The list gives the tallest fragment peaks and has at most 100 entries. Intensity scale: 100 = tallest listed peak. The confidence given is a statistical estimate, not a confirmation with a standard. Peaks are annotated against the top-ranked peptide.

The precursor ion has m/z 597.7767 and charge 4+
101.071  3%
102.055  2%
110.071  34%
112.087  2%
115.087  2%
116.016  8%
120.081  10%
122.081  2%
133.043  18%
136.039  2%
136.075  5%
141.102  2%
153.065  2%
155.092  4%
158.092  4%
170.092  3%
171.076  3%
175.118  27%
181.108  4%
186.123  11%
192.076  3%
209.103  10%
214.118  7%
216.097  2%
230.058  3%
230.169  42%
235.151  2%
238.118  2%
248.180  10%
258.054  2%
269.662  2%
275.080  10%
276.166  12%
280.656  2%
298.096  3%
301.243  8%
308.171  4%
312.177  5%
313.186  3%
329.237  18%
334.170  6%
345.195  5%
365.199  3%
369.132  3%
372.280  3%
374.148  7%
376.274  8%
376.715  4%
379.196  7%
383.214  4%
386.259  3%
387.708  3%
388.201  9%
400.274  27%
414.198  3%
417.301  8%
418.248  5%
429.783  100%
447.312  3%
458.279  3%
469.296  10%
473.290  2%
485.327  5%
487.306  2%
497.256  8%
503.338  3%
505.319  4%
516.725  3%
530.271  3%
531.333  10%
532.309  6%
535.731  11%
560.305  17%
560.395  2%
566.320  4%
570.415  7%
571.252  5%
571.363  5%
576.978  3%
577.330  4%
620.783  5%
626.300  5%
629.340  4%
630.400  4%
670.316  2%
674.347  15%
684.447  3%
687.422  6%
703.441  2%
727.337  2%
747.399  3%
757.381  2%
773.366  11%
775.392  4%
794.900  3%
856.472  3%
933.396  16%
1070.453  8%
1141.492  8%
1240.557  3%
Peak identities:
m/z 102.055: Imm-E
m/z 110.071: Imm-H
m/z 112.087: Imm-R-NH3
m/z 120.081: Imm-F
m/z 133.043: Imm-C(cam)
m/z 158.092: y1-NH3
m/z 175.118: y1
m/z 230.169: tag ion
m/z 301.243: a1
m/z 308.171: internal-VAH
m/z 312.177: y2
m/z 313.186: internal-NVV
m/z 329.237: b1
m/z 369.132: internal-AHC(cam)
m/z 372.280: a2
m/z 374.148: internal-C(cam)NV
m/z 383.214: y3
m/z 400.274: b2
m/z 497.256: y4
m/z 532.309: a3
m/z 535.731: y8^2
m/z 560.305: b3
m/z 571.252: y9^2
m/z 620.783: y10^2
m/z 626.300: y5
m/z 670.316: y11^2
m/z 674.347: b4
m/z 727.337: y12^2
m/z 747.399: a5
m/z 757.381: b5-H2O
m/z 773.366: y6
m/z 775.392: b5
m/z 933.396: y7
m/z 1070.453: y8
m/z 1141.492: y9
m/z 1240.557: y10
Peptide: (tmt)-VAC(cam)NTC(cam)NVVAHC(cam)FENAHR, confident, 99%
PTMs: a TMT 6/10/11-plex tag on the N-terminus, carbamidomethylation on C3, carbamidomethylation on C6 and carbamidomethylation on C12 | Chemical formula: C95[13C]4H155N32[15N]O30S3 | Monoisotopic mass: 2387.0884 Da | Precursor error: -4.5 ppm | Explained intensity: 48% | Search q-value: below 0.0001 | From protein: DNA topoisomerase 3-beta-1 (Top3b, Q9Z321) | Taxon: Mus musculus | Measured neutral mass: 2387.078 Da | Order not shown by the fragments: none

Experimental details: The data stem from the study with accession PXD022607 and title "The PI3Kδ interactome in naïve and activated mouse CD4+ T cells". Sample species: Mus musculus. Conditions of this sample: material: CD4+ T cell blasts; extract: streptavidin affinity purification; mixed: p110δ-AviTag vs control pull-down, unstimulated vs TCR-stimulated. Cleavage enzyme: trypsin. Instrument used: Q Exactive Plus. Fragmentation used: HCD.